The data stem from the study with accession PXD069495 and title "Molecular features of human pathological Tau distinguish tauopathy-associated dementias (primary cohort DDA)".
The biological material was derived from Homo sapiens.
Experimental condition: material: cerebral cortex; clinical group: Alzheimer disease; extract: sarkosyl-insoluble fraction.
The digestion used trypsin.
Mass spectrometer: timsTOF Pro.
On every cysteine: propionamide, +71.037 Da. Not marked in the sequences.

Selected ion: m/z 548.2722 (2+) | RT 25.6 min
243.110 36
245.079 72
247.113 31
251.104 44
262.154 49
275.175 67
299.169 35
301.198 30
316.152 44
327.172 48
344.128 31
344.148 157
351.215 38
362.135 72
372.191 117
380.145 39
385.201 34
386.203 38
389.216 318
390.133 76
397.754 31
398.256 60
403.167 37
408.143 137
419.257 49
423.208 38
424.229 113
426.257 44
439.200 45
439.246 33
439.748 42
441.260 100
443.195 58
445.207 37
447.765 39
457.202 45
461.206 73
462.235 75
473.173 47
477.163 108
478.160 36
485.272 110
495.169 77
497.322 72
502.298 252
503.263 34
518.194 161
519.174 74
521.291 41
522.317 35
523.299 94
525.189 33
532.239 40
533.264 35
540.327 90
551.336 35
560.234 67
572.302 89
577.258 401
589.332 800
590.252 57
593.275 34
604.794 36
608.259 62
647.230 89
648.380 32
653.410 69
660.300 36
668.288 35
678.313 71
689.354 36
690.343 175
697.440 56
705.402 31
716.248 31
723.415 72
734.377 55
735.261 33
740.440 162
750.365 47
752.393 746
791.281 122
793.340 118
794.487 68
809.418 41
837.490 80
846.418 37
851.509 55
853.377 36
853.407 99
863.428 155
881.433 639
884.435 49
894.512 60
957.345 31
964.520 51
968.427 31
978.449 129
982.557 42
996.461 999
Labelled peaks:
275.175,y(3)
389.216,y(4)
502.298,y(5)
589.332,y(6)
752.393,y(7)
881.433,y(8)
996.461,y(9)
344.148,b(3)
372.191,y(4)-NH3
485.272,y(5)-NH3
572.302,y(6)-NH3
734.377,y(7)-H2O
863.428,y(8)-H2O
978.449,y(9)-H2O
316.152,a(3)
243.110,internal-NAG
245.079,internal-DE
251.104,internal-YS
299.169,internal-LNA
362.135,internal-EYS-H2O
380.145,internal-EYS
386.203,internal-SLNA
390.133,internal-DEY-H2O
408.143,internal-DEY
495.169,internal-DEYS
First choice: VDEYSLNAGK
Confidence: high, 99%
Modifications: none; Chemical formula: C47H74N12O18; Theoretical neutral mass: 1094.5244 Da; Source protein: Hexokinase-1 (HK1, P19367); Protein positions: 729-738; Neutral mass: 1094.530 Da; Cleavage: one end was not made by the enzyme